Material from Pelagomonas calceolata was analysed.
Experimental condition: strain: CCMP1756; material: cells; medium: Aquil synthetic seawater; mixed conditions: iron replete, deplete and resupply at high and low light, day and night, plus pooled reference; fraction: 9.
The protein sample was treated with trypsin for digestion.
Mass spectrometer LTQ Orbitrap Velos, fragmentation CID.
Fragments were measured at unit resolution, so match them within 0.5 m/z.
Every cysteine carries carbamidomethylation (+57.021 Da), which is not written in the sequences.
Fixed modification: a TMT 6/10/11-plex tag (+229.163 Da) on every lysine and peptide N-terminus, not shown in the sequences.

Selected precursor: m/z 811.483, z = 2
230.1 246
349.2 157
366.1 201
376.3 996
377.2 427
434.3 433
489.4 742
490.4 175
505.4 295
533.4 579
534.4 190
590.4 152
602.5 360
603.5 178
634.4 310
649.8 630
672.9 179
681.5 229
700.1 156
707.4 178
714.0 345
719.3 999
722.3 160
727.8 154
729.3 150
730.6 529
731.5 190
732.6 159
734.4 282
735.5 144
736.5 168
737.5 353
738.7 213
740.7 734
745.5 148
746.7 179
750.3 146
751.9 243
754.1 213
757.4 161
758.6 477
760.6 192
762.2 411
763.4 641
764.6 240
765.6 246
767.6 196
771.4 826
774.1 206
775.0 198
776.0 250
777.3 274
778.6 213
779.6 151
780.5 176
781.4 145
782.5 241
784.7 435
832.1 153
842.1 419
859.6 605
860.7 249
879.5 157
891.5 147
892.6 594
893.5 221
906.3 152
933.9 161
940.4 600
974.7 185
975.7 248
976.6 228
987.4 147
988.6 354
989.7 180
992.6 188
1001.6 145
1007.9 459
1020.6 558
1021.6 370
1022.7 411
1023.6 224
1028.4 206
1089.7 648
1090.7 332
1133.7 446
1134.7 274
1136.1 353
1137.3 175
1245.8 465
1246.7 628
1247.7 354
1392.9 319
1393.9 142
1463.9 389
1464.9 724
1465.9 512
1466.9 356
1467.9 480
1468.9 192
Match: FGVTEEQIIK
How sure: 99%
PTMs: only the fixed ones
Elemental formula: C69[13C]8H126N14[15N]2O21
Theoretical neutral mass: 1620.9493 Da
Share of listed intensity explained: 39%
Backbone bonds with an ion: 9 of 9
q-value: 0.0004
Protein match: 15-cis-phytoene synthase (PECAL_3P03370, A0A8J2SD74)
Residues: 285-294
Neutral mass: 1620.951 Da
Stretches of unproven order: none
Peak annotations:
- a1+, 349.2
- y1+, 376.3
- b2+, 434.3
- y2+, 489.4
- y2+ iso1, 490.4
- a3+, 505.4
- b3+, 533.4
- b3+ iso1, 534.4
- y3+, 602.5
- y3+ iso1, 603.5
- b4+, 634.4
- y4+, 730.6
- y4+ iso1, 731.5
- b5-H2O+, 745.5
- b5+, 763.4
- b5+ iso1, 764.6
- y5+, 859.6
- y5+ iso1, 860.7
- b6+, 892.6
- b6+ iso1, 893.5
- y6+, 988.6
- y6+ iso1, 989.7
- b7+, 1020.6
- b7+ iso1, 1021.6
- y7+, 1089.7
- y7+ iso1, 1090.7
- b8+, 1133.7
- b8+ iso1, 1134.7
- y9+, 1245.8
- b9+, 1246.7
- b9+ iso1, 1247.7